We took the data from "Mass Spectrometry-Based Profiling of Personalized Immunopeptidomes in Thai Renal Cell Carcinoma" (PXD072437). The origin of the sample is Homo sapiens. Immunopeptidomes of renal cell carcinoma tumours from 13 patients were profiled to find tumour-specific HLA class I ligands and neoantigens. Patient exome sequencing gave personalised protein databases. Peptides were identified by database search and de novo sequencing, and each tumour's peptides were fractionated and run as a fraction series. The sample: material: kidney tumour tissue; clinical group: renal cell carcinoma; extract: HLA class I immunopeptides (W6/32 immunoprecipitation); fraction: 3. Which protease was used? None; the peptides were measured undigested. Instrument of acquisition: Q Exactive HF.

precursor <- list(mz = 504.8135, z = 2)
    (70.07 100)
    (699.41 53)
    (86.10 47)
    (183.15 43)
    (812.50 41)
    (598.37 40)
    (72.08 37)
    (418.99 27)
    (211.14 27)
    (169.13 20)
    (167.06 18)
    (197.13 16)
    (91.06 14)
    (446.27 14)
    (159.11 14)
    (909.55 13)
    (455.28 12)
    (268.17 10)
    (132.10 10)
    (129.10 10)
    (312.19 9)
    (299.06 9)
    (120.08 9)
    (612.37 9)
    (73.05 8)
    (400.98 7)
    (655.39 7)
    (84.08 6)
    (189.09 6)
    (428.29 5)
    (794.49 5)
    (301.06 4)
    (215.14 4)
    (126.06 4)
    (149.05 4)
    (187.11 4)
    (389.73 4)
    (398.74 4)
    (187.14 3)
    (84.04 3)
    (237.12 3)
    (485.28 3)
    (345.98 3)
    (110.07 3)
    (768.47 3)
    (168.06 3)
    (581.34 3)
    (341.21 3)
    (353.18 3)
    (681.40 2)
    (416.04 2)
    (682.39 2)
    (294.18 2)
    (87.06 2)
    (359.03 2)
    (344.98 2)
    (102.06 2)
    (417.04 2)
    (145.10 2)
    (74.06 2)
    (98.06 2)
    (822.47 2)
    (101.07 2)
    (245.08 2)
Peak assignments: {"132.10": "y1", "598.37": "y5", "699.41": "y6", "812.50": "y7", "909.55": "y8", "455.28": "y8++", "197.13": "b2", "581.34": "y5-NH3", "681.40": "y6-H2O", "341.21": "y6-H2O++", "794.49": "y7-H2O", "446.27": "y8-H2O++", "169.13": "a2", "183.15": "int. PL-CO", "187.14": "int. LT-CO", "211.14": "int. PL", "215.14": "int. LT", "294.18": "int. PLT-H2O", "312.19": "int. PLT", "70.07": "imm(P)", "72.08": "imm(V)", "74.06": "imm(T)", "86.10": "imm(L/I)", "87.06": "imm(N)"}
Interpretation: VPLTPRVNI
Conf.: almost certain
PTMs: none
Formula: C46H81N13O12
Mass error: -0.3 ppm
Protein match: Endonuclease/exonuclease/phosphatase family domain-containing protein 1 (EEPD1, Q7L9B9)
Order taken from the database: P5-N8